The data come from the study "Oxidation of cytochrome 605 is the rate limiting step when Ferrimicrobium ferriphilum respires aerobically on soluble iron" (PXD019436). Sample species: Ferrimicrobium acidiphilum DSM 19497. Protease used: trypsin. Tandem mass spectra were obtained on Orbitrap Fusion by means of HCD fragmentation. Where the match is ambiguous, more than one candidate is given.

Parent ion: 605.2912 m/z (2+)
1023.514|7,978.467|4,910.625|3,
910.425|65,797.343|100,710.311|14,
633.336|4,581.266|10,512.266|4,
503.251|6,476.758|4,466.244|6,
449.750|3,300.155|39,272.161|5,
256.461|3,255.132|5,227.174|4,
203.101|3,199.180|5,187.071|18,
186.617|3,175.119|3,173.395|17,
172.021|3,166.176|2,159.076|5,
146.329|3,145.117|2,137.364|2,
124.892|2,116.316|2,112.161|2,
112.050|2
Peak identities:
175.119 → y1 +R
466.244 → y3 +YQ
581.266 → y4 +D
710.311 → y5 +E
797.343 → y6 +S
910.425 → y7 +L
1023.514 → y8 +L
187.071 → b2 +DA
300.155 → b3 +L
503.251 → y8-H2O 2+
159.076 → a2
272.161 → a3
199.180 → int. LL-CO
227.174 → int. LL
Sequence: DALLSEDYQR (99%)
Calculated mass: 1208.5673 Da
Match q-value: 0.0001
Species: Ferrimicrobium acidiphilum